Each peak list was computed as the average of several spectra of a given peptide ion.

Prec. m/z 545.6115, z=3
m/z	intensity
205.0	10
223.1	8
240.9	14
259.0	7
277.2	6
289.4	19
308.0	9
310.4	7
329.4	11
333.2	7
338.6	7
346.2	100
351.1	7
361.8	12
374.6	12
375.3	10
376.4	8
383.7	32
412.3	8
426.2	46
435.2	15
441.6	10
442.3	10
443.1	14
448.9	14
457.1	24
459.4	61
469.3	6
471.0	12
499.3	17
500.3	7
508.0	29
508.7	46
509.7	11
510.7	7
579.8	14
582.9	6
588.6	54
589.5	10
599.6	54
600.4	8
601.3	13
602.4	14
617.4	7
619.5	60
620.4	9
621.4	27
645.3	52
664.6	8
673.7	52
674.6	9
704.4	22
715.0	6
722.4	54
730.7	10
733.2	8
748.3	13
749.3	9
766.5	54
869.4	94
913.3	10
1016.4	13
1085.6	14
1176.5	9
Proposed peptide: (+229.16)-DYLTFFC(+57.02)LGNR
Posterior probability: 0.99
Molecular formula: C72[13C]4H112N17[15N]O20S
Monoisotopic mass: 1633.8126 Da
Share of listed intensity explained: 67%
Order taken from the database: D1-L3, N10-R11
Explained peaks: y2 at 289.4 | y3 at 346.2 | y4 at 459.4 | y5 at 619.5 | y5^2+ at 310.4 | y6 at 766.5 | y6^2+ at 383.7 | y7 at 913.3 | y7^2+ at 457.1 | y8^2+ at 508.0 | b3 at 621.4 | b4 at 722.4 | b5 at 869.4 | b5^2+ at 435.2 | b6^2+ at 508.7 | b7 at 1176.5 | b7^2+ at 588.6 | b8^2+ at 645.3 | b9^2+ at 673.7 | y4-NH3 at 442.3 | b4-H2O at 704.4 | b5-H2O^2+ at 426.2 | b7-H2O^2+ at 579.8 | y5 isotope at 620.4

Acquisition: The sample under study is from Zea mays. MS2 fragmentation method: CID. Low-resolution MS/MS; allow 0.5 m/z on fragment masses.